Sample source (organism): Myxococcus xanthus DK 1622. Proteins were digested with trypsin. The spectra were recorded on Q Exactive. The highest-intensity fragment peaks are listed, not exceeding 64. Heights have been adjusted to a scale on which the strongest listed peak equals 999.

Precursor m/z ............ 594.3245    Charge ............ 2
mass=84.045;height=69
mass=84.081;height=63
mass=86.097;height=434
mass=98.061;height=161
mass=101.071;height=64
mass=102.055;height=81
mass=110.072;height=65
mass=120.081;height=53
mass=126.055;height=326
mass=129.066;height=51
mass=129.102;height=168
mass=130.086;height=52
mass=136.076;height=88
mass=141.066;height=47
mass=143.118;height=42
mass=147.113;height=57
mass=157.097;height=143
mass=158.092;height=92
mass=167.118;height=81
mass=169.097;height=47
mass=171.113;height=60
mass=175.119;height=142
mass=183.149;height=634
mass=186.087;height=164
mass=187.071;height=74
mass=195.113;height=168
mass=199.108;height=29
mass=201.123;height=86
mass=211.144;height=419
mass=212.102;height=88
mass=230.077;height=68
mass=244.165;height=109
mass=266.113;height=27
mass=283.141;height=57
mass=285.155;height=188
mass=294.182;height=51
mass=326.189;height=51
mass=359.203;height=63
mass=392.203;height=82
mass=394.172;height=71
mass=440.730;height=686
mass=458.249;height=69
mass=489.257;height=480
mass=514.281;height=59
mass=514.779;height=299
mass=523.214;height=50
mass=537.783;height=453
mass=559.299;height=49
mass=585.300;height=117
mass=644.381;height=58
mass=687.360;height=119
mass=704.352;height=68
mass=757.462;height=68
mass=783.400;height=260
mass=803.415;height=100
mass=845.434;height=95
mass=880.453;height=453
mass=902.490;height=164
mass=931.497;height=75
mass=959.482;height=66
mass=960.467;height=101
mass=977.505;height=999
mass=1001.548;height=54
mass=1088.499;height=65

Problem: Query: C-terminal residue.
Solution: Arginine (R)

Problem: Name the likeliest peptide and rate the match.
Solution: LPPPPTPESPR
Assignment confidence: very strong, 99%
Alternative assignments: none close

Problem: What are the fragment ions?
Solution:
- imm E-H2O, 84.045
- imm L/I, 86.097
- imm E, 102.055
- y1-NH3, 158.092
- int. PP-CO, 167.118
- int. PT-CO, 171.113
- y1, 175.119
- a2, 183.149
- int. PP, 195.113
- int. PT, 199.108
- b2, 211.144
- y3, 359.203
- y7 2+, 392.203
- y8 2+, 440.730
- y9 2+, 489.257
- y10 2+, 537.783
- y5, 585.300
- y7, 783.400
- y8, 880.453
- y9, 977.505

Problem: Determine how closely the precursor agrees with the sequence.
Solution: m/z (calc) = 594.3246; error = -0.1 ppm.

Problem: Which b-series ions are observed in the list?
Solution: b2.